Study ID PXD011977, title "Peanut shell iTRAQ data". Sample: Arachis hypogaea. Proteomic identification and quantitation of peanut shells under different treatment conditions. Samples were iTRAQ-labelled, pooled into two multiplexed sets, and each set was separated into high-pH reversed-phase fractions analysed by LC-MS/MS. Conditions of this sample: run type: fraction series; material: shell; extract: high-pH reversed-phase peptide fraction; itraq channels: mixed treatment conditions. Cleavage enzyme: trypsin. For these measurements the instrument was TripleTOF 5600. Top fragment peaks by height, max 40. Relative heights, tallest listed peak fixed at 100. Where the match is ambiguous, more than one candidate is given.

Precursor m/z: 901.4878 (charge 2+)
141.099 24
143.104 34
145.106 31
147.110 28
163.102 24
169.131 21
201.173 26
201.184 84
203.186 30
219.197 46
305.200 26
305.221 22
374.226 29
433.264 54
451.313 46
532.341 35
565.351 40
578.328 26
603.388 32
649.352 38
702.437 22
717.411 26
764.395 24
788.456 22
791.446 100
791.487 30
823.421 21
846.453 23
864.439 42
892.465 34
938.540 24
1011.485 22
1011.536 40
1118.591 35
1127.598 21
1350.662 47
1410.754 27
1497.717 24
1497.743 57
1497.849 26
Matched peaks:
* 791.446 = y4
* 451.313 = y1
* 864.439 = b5
* 1011.536 = b6
* 565.351 = y2
* 649.352 = b3
* 892.465 = p-H2O++
* 1410.754 = y9
* 578.328 = b2
* 938.540 = y5
* 846.453 = b5-H2O
ID: [+304.2054]-SWANTFPENK[+304.2054]
Confidence: 99%
Mods: an iTRAQ 8-plex tag on the N-terminus and an iTRAQ 8-plex tag on K10 | Calculated mass: 1800.9620 Da | Matched intensity: 32% | Cleavages seen: 7 of 9 | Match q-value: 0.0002 | Neutral mass: 1800.961 Da | Order not shown by the fragments: N4-T5, P7-E8